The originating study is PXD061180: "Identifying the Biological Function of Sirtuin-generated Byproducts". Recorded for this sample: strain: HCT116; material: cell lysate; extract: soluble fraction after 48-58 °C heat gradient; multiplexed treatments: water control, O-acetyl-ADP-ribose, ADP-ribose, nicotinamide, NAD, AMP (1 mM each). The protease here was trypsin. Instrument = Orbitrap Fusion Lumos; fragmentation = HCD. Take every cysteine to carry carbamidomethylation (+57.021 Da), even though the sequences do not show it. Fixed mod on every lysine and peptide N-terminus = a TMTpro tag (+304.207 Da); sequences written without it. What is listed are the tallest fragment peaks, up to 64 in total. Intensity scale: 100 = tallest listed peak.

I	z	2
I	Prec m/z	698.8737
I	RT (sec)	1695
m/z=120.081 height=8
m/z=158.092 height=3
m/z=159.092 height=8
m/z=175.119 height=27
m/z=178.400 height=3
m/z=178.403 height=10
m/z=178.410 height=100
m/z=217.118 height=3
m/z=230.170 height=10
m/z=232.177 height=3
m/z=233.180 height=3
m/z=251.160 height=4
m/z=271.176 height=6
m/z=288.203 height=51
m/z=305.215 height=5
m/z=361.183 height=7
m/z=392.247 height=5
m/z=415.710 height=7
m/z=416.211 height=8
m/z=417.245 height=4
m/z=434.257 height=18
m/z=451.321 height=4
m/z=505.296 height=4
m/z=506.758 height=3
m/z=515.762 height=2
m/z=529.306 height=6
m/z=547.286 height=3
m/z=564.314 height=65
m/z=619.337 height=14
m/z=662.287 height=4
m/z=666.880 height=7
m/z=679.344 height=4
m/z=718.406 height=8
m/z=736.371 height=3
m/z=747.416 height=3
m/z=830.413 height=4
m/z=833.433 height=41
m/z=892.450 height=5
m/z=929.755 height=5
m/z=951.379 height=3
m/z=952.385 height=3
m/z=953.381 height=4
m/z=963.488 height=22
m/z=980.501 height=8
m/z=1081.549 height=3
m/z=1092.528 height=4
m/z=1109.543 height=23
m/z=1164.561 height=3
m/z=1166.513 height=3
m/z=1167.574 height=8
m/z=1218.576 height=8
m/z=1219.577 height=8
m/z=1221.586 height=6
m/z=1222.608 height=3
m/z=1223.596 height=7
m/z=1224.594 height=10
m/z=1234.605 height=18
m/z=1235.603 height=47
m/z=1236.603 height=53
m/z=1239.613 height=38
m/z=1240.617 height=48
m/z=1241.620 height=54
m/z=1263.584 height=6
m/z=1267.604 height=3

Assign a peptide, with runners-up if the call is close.
1) EANVDFEIR | high, 99%

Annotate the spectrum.
120.08 imm. F, 158.09 y1-NH3, 175.12 y1, 271.18 y2-NH3, 288.20 y2, 305.22 intact tag, 417.25 y3, 434.26 b1, 505.30 b2, 547.29 y4-NH3, 564.31 y4, 619.34 b3, 679.34 y5, 718.41 b4, 833.43 b5, 892.45 y7, 963.49 y8, 980.50 b6, 1081.55 a7, 1109.54 b7

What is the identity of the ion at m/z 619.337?
m/z 619.337 is assigned as b3, that is, the first 3 residues (EAN), charge 1+.